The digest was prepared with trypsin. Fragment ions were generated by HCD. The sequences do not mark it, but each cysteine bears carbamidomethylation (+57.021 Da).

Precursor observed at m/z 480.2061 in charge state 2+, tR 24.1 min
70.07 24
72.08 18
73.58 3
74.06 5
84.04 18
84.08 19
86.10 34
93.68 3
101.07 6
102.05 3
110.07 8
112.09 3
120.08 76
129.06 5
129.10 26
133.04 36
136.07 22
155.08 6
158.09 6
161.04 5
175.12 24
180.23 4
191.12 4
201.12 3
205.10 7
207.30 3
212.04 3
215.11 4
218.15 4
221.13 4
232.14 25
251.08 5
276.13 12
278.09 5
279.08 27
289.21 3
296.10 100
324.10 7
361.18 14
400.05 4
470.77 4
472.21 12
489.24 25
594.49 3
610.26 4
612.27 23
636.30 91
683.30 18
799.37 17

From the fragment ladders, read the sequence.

Since the precursor at m/z 480.2061 has charge 2+, its neutral mass is 958.398 Da.

The y ladder begins at 19.018 (water plus a proton) and is read from the C-terminus:
y1 175.12: +156.10 = R
y2 232.14: +57.02 = G
y3 361.18: +129.04 = E
y4 489.24: +128.06 = Q
y5 636.30: +147.06 = F
y6 799.37: +163.07 = Y
Going from the last y ion to the whole peptide (MH+): 160.03 = C(+57.02)

Record: peptide CYFQEGR, matched; mass 958.397 Da, calculated.

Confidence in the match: confident
What each peak is: {"Imm-E-H2O": 84.04, "Imm-Q": 101.07, "Imm-E": 102.05, "Imm-R-NH3": 112.09, "Imm-F": 120.08, "a1": 133.04, "Imm-Y": 136.07, "y1-NH3": 158.09, "y1": 175.12, "y2-NH3": 215.11, "y2": 232.14, "internal FQ": 276.13, "a2": 296.10, "b2": 324.10, "y3": 361.18, "y4-NH3": 472.21, "y4": 489.24, "y5": 636.30, "y6": 799.37}